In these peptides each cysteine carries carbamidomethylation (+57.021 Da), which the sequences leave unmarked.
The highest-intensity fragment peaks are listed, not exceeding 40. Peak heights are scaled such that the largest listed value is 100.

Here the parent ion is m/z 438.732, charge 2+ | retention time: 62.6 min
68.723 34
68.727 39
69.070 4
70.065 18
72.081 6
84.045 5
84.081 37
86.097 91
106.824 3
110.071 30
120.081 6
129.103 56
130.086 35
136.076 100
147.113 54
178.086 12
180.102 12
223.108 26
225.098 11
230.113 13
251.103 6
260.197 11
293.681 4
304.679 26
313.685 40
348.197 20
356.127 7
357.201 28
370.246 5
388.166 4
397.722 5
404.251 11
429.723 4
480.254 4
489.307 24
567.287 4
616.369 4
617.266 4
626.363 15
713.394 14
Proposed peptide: YSHTQIK
Chance of being right: 95%
Calculated mass: 875.4501 Da | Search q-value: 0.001 | Protein's organism: Caenorhabditis elegans | Neutral mass: 875.449 Da
Fragment assignments:
imm Q-NH3: 84.045
imm K-NH3: 84.081
imm L/I: 86.097
imm H: 110.071
y1-H2O: 129.103
y1-NH3: 130.086
imm Y: 136.076
y1: 147.113
a2: 223.108
internal-SH: 225.098
internal-TQ: 230.113
b2: 251.103
y2: 260.197
y5-H2O(2+): 304.679
y5(2+): 313.685
y6-H2O(2+): 348.197
y6(2+): 357.201
y3-H2O: 370.246
b3: 388.166
precursor-H2O(2+): 429.723
internal-HTQI: 480.254
y4: 489.307
b5: 617.266
y5: 626.363
y6: 713.394

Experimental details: Sample source (organism): Caenorhabditis elegans. The sample: material: whole animals, neuronal proteins labelled by TurboID; genotype: pkc-1(nj3) loss of function; pan-neuronal TurboID; time: young adult; extract: streptavidin-enriched proteins, total peptides. The digesting enzyme was trypsin. The instrument was Q Exactive HF, and the fragmentation method was HCD.